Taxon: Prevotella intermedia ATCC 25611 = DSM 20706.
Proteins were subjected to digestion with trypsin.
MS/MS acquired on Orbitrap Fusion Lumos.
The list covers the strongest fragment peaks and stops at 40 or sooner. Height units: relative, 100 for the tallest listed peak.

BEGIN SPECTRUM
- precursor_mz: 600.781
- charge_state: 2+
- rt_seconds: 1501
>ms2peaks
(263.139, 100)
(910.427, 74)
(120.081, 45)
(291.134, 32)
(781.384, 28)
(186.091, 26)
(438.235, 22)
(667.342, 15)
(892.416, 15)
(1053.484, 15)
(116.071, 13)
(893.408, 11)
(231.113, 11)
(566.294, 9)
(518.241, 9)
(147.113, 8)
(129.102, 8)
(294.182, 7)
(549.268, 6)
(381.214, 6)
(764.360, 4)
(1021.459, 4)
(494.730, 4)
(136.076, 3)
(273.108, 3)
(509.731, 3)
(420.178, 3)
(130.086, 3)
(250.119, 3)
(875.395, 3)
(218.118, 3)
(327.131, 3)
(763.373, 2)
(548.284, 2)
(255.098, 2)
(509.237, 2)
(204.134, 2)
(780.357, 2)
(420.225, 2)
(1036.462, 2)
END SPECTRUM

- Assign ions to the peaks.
  * 147.113 = y1 +K
* 294.182 = y2 +F
* 381.214 = y3 +S
* 438.235 = y4 +G
* 566.294 = y5 +Q
* 667.342 = y6 +T
* 781.384 = y7 +N
* 910.427 = y8 +E
* 1053.484 = y9 +E(me)
* 291.134 = b2 +FE(me)
* 420.178 = b3 +E
* 129.102 = y1-18
* 130.086 = y1-17
* 420.225 = y4-18
* 548.284 = y5-18
* 549.268 = y5-17
* 763.373 = y7-18
* 764.360 = y7-17
* 892.416 = y8-18
* 893.408 = y8-17
* 1036.462 = y9-17
* 518.241 = y9-18^2
* 263.139 = a2
* 255.098 = int. E(me)E-18
* 273.108 = int. E(me)E
* 120.081 = F immonium

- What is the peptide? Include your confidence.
  FE(me)ENTQGSFK
Posterior probability: 90%